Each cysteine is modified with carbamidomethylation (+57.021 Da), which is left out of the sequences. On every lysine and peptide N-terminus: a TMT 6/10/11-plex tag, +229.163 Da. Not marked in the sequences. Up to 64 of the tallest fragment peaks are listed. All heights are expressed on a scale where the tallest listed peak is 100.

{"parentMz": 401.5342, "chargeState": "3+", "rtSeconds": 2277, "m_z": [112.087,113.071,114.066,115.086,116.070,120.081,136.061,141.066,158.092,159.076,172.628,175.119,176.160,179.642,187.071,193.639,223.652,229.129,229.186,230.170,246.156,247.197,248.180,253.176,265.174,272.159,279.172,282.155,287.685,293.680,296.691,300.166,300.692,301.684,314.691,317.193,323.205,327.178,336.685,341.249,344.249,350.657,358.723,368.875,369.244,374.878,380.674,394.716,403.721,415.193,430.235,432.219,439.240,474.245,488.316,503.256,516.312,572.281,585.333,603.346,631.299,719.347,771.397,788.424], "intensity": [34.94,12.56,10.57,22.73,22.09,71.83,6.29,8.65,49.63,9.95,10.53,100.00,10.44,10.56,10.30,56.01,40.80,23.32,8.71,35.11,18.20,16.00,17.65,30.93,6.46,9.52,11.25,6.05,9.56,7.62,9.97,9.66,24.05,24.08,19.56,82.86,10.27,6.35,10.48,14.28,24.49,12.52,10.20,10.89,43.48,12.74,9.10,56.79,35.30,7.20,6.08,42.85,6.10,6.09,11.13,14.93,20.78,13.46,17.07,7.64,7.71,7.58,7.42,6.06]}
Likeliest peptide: RFS[Phospho]ADAAR - 99%
Calculated mass: 1201.5808 Da | Precursor error: -0.0 ppm | Backbone bonds with an ion: 6 of 7 | Organism: Homo sapiens
Annotation: y1 (175.12); y2 (246.16); y3 (317.19); y4 (432.22); y5 (503.26); b1++ (193.64); y1-NH3 (158.09); y2-NH3 (229.13); y3-NH3 (300.17); y4-NH3 (415.19); y6-H3PO4 (572.28); y7-H3PO4 (719.35); b2-NH3 (516.31); b3-H3PO4++ (301.68); b5-H3PO4 (788.42); b5-H3PO4++ (394.72); b6-H3PO4++ (430.24); p-H3PO4+++ (368.88); AD-CO internal (159.08); AD internal (187.07); imm. R-NH3 (112.09); imm. F (120.08); whole tag (230.17)

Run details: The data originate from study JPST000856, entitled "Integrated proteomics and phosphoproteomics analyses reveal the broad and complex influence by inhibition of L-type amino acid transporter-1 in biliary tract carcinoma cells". Sample species: Homo sapiens. Sample conditions: strain: KKU-100; material: biliary tract cancer cells; extract: IMAC phosphopeptide enrichment. Proteins were subjected to digestion with trypsin. What were the spectra measured on? Q Exactive.